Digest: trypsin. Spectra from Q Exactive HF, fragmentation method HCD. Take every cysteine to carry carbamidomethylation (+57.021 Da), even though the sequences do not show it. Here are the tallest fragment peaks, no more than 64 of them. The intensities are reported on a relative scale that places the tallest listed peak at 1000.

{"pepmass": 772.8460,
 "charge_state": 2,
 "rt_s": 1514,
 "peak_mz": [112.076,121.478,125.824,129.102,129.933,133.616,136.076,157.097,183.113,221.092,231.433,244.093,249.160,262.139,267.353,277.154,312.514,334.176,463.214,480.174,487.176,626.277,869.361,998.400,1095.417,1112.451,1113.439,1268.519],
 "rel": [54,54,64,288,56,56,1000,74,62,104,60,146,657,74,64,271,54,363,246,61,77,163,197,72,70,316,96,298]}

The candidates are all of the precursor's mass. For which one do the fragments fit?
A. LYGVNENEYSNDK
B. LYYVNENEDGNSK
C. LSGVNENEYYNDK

The peptide is LYGVNENEYSNDK (A). b and y ion matches: 8 for A, 2 for B and 1 for C.

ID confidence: 0.99
Labelled peaks: y2 = 262.139 | y4 = 463.214 | y5 = 626.277 | y7 = 869.361 | y8 = 998.400 | y9 = 1112.451 | b2 = 277.154 | b3 = 334.176 | y1-H2O = 129.102 | y9-NH3 = 1095.417 | a2 = 249.160 | internal-GV = 157.097 | internal-YG = 221.092 | internal-NE = 244.093 | internal-YSND = 480.174 | internal-NENE = 487.176 | imm Y = 136.076